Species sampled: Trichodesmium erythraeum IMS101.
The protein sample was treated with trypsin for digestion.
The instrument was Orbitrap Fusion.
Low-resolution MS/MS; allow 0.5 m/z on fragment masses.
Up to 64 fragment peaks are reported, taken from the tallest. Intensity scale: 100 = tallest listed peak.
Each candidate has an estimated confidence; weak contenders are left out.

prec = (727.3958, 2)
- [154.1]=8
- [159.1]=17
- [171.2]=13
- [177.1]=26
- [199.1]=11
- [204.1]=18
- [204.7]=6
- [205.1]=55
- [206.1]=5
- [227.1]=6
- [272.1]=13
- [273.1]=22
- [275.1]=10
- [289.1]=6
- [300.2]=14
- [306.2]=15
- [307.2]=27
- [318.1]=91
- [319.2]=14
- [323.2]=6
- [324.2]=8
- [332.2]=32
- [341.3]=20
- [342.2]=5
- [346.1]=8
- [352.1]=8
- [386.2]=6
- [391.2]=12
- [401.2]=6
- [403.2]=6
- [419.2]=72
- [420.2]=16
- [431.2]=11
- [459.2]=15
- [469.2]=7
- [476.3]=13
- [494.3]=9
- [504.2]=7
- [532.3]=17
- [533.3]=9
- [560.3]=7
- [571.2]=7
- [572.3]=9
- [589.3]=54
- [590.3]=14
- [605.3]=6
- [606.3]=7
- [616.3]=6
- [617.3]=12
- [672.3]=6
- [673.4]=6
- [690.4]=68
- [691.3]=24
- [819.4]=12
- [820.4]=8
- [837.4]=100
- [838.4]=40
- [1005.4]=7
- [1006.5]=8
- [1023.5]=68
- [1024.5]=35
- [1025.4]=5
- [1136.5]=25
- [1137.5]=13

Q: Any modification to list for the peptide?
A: Negative.

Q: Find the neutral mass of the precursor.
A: Mass (neutral) 1452.777 Da, computed as (m/z − 1.00728) × 2.

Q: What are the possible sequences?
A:
1. GFILWFTGLSGAGK (prob. 99%)

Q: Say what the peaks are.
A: Imm-W 159.1 | a2 177.1 | y2 204.1 | b2 205.1 | y3 275.1 | b3-H2O 300.2 | b3 318.1 | y4 332.2 | y5-H2O 401.2 | a4 403.2 | y5 419.2 | y5 iso1 420.2 | b4 431.2 | y6 532.3 | y7-H2O 571.2 | y7-NH3 572.3 | y7 589.3 | y7 iso1 590.3 | b5 617.3 | y8-H2O 672.3 | y8 690.4 | y8 iso1 691.3 | y9-H2O 819.4 | y9 837.4 | y9 iso1 838.4 | y10-H2O 1005.4 | y10-NH3 1006.5 | y10 1023.5 | y10 iso1 1024.5 | y11 1136.5 | y11 iso1 1137.5

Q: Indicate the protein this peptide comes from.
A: Adenylyl-sulfate kinase (cysC, Q113Z6), residues 4 to 17.

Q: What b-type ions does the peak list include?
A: b2, b3, b4 and b5.

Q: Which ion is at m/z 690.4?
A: The peak at m/z 690.4 belongs to y8, i.e. the last 8 residues (TGLSGAGK), charge 1+.

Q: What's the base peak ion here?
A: You are looking at y9 at m/z 837.4, which corresponds to the last 9 residues (FTGLSGAGK), charge 1+.